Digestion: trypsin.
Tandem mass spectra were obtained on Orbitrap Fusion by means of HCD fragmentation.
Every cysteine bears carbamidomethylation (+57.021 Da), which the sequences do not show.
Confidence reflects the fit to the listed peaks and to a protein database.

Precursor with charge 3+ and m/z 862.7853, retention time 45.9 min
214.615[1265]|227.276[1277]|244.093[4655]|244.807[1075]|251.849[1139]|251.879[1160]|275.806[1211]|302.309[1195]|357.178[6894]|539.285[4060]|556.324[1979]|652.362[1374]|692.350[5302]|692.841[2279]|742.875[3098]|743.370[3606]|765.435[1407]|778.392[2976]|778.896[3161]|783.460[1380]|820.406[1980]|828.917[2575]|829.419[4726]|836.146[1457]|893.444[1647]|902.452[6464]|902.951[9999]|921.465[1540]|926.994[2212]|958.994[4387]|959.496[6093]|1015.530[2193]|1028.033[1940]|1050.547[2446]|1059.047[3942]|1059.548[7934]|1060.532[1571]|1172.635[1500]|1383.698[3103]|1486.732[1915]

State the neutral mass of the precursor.
(m/z − 1.00728) × 3 = 2585.334 Da.

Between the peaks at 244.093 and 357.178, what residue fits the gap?
The gap comes to 113.085. The residue that fits is leucine or isoleucine (L/I), residue mass 113.084.

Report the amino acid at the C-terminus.
The residue is arginine (R).

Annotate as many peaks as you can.
y6 at 556.324; y9 at 921.465; y13 at 1383.698; y13++ at 692.350; y14++ at 742.875; y15++ at 778.392; y16++ at 828.917; y17++ at 902.452; y18++ at 958.994; y19++ at 1015.530; y20++ at 1059.047; b2 at 244.093; b3 at 357.178; b7 at 783.460; y16-NH3++ at 820.406; y17-H2O++ at 893.444; y18-CH4SO++ at 926.994; y20-NH3++ at 1050.547; b5-H2O at 539.285; b6-H2O at 652.362; y14++ iso1 at 743.370; y15++ iso1 at 778.896; y16++ iso1 at 829.419; y17++ iso1 at 902.951; y18++ iso1 at 959.496; y20++ iso1 at 1059.548

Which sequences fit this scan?
DQLISILFTATPDLHAM(+15.99)FPAAAAR
Confidence: near certain, 99%
Lower-ranked matches: n/a